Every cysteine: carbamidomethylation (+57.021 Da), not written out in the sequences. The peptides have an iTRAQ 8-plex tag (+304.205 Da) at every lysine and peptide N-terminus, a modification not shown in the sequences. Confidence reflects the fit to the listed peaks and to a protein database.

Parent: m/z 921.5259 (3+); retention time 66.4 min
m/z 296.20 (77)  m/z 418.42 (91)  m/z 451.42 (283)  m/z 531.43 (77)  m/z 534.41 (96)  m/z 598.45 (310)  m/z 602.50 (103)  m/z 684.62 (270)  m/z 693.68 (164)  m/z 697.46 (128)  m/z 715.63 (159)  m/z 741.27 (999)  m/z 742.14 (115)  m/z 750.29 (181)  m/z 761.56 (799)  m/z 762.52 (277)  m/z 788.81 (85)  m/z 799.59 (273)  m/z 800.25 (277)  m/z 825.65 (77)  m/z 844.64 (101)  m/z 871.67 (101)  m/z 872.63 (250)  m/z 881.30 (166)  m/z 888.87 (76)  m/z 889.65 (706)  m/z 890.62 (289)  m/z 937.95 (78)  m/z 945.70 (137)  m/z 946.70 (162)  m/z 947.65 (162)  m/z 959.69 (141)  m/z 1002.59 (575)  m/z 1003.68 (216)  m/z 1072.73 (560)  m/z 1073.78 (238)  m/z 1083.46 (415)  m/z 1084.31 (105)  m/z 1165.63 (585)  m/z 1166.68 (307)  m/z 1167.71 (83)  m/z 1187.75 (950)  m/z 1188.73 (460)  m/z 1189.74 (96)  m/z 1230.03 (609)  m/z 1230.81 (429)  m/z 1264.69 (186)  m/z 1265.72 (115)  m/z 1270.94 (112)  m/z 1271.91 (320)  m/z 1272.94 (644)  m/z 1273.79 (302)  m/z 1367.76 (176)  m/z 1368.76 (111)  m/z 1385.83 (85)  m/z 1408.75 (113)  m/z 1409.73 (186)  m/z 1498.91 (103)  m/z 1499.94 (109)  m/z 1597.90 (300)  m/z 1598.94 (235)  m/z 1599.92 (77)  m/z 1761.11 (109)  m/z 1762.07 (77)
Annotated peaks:
| m/z | ion |
|---|---|
| 451.42 | y(1) |
| 598.45 | y(2) |
| 761.56 | y(3) |
| 889.65 | y(4) |
| 1002.59 | y(5) |
| 1165.63 | y(6) |
| 1264.69 | y(7) |
| 788.81 | y(10)(2+) |
| 418.42 | b(1) |
| 531.43 | b(2) |
| 602.50 | b(3) |
| 715.63 | b(4) |
| 844.64 | b(5) |
| 959.69 | b(6) |
| 1072.73 | b(7) |
| 1187.75 | b(8) |
| 1385.83 | b(10) |
| 693.68 | b(10)(2+) |
| 1498.91 | b(11) |
| 750.29 | b(11)(2+) |
| 1597.90 | b(12) |
| 799.59 | b(12)(2+) |
| 1761.11 | b(13) |
| 881.30 | b(13)(2+) |
| 937.95 | b(14)(2+) |
| 1083.46 | b(16)(2+) |
| 697.46 | b(4)-H2O |
| 684.62 | b(10)-H2O(2+) |
| 741.27 | b(11)-H2O(2+) |
| 762.52 | y(3) M+1 |
| 890.62 | y(4) M+1 |
| 1003.68 | y(5) M+1 |
| 1073.78 | b(7) M+1 |
| 1166.68 | y(6) M+1 |
| 1188.73 | b(8) M+1 |
| 1265.72 | y(7) M+1 |
| 1499.94 | b(11) M+1 |
| 1598.94 | b(12) M+1 |
| 1762.07 | b(13) M+1 |
Rank 1: LLAIEDIDPTLVYIQYM(+15.99)K 90%
Intensity explained: 70%; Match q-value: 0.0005; Protein: Cleavage stimulation factor subunit 3 (Cstf3, F1M4W7); Position in protein: 366-383; Residues whose order the peaks leave open: P9-T10

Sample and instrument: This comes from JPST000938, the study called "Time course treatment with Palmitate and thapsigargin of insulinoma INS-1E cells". The origin of the sample is Rattus rattus. Sample conditions: material: INS-1E insulinoma cells; strain: INS-1E. Proteolysis was carried out with trypsin. Mass spectrometer: LTQ Orbitrap Velos. Fragmentation method: CID. The fragment scans are low resolution (about ±0.5 m/z).